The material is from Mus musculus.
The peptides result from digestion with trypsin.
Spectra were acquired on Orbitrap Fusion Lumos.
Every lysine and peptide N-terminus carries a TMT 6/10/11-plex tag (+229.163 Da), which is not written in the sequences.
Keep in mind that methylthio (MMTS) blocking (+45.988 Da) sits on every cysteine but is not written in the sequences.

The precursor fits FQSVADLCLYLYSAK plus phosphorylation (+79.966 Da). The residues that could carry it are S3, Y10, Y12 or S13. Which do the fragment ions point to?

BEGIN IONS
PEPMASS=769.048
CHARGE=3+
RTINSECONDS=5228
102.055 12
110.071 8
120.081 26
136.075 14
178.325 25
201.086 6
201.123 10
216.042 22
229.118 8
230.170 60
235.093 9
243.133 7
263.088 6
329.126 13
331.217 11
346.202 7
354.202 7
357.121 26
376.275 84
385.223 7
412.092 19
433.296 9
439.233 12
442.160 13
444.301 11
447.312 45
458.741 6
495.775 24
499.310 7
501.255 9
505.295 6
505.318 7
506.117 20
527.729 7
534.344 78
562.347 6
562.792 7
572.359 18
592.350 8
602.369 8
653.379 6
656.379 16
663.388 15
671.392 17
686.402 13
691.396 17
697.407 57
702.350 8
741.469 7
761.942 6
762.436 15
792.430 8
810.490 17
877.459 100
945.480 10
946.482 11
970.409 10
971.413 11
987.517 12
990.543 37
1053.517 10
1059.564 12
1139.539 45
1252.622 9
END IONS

Y10, not Y12, is consistent with y4 at 697.407 and y5 at 810.490. y3 at 534.344, y4 at 697.407 and y5 at 810.490 will fit Y10 but will not fit S13. Supporting ion data: b6 at 877.459, b7 at 990.543 and b8 at 1139.539. Fit: Y10, not S3. The site turns out to be Y10: FQSVADLCLY[Phospho]LYSAK.

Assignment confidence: high
Peak labels: Imm-F = 120.081, Imm-Y = 136.075, internal DL-CO = 201.123, Imm-Y(ph) = 216.042, internal DL = 229.118, tag ion = 230.170, internal LC-CO = 235.093, internal LC = 263.088, internal LY[Phospho]-CO = 329.126, internal LY[Phospho] = 357.121, y1 = 376.275, y2 = 447.312, b2 = 505.295, internal CLY[Phospho] = 506.117, y3 = 534.344, b4 = 691.396, y4 = 697.407, b5 = 762.436, y5 = 810.490, b6 = 877.459, b7 = 990.543, y6 = 1053.517, b8 = 1139.539, b9 = 1252.622